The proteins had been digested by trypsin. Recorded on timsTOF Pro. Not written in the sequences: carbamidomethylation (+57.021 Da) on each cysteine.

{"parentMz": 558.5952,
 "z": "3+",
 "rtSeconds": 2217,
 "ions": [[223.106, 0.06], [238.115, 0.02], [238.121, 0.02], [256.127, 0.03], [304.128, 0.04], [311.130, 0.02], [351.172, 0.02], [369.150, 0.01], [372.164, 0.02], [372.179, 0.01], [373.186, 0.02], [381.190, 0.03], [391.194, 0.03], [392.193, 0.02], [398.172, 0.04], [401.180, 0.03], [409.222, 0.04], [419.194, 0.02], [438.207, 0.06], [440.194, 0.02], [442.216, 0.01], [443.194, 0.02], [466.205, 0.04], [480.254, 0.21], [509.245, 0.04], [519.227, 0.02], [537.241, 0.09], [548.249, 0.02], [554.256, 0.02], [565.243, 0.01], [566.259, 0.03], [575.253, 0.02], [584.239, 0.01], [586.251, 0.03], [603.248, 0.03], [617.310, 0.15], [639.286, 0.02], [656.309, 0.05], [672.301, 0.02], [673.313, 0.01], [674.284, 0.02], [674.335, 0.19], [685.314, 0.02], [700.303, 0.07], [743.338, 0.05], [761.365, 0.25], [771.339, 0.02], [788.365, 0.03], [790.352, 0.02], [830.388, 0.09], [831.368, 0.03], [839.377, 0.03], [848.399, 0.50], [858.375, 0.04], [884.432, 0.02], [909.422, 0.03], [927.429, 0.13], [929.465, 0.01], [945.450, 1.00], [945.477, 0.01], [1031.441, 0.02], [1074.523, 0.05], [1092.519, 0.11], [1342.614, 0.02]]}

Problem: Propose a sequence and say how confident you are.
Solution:
1) YPASYFPSSGHAYAR [confident]

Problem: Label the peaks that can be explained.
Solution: 945.450 = y9; 848.399 = y8; 761.365 = y7; 480.254 = y4; 674.335 = y6; 617.310 = y5; 927.429 = y9-H2O; 1092.519 = y10; 830.388 = y8-H2O; 537.241 = internal PSSGHA; 409.222 = y3; 466.205 = internal PSSGH; 398.172 = internal SYF; 256.127 = internal PAS; 391.194 = a4; 401.180 = b4-H2O; 566.259 = internal PASYF; 831.368 = y8-NH3; 381.190 = y7++; 419.194 = b4; 372.164 = internal HAY; 392.193 = y3-NH3; 1342.614 = y12; 372.179 = y7-H2O++; 369.150 = internal SSGH

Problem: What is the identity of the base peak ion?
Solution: For m/z 945.450, the assignment is y9: the last 9 residues (PSSGHAYAR), charge 1+.

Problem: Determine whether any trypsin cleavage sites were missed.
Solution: None were missed.